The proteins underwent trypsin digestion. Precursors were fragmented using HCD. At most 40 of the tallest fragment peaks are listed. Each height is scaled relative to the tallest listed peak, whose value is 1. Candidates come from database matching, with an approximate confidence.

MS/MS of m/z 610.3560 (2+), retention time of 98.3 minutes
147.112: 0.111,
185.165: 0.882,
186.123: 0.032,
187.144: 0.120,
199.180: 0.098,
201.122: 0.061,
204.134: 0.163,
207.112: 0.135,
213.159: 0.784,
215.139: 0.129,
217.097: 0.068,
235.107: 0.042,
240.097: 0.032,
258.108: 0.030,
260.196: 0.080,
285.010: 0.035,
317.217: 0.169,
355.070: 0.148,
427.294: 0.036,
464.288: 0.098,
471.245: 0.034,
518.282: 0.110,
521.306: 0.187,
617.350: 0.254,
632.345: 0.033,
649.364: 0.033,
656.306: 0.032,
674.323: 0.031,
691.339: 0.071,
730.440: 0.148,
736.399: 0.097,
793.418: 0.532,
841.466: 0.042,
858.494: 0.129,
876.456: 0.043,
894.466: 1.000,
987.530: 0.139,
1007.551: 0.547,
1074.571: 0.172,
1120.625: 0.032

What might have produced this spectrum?
* VLITGSQGFLGK (confidence 99%)

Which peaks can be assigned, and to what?
mz,ion
147.11,y1
185.17,a2
186.12,y2-H2O
187.14,IT-CO internal
204.13,y2
213.16,b2
215.14,IT internal
317.22,y3
427.29,b4
464.29,y4
521.31,y5
632.35,y6-NH3
649.36,y6
736.40,y7
793.42,y8
876.46,y9-H2O
894.47,y9
1007.55,y10
1120.63,y11
Probable co-eluting peptide: FSEQIVEELK/2 at m/z 611.32, with b2 235.11, y2 260.20, y4 518.28, y5 617.35, y7 858.49, y8 987.53, y9 1074.57